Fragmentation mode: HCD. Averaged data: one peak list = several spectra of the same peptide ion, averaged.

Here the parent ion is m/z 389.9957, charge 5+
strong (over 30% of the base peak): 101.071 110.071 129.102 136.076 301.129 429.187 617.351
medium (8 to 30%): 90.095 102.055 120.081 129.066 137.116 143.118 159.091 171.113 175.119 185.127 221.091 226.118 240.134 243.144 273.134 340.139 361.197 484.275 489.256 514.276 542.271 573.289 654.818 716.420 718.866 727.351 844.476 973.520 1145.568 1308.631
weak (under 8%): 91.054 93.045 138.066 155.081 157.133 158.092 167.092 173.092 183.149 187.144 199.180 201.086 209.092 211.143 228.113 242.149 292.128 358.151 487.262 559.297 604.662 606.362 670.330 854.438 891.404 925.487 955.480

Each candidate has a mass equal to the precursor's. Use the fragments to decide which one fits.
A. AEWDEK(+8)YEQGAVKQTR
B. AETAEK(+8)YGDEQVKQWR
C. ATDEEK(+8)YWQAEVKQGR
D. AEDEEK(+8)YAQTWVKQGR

AETAEK(+8)YGDEQVKQWR (B). Per candidate, the matched b and y ions number 2 for A, 13 for B, 3 for C and 2 for D.

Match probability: 99%
Annotated peaks:
Y immonium: 136.076
y4: 617.351
Q immonium: 101.071
y3: 489.256
y1: 175.119
y9: 1145.568
y5: 716.420
y2: 361.197
y7: 973.520
y10: 1308.631
E immonium: 102.055
y9^2: 573.289
W immonium: 159.091
y10^2: 654.818
y6: 844.476
a2: 173.092
b2: 201.086
y1-NH3: 158.092
y7^2: 487.262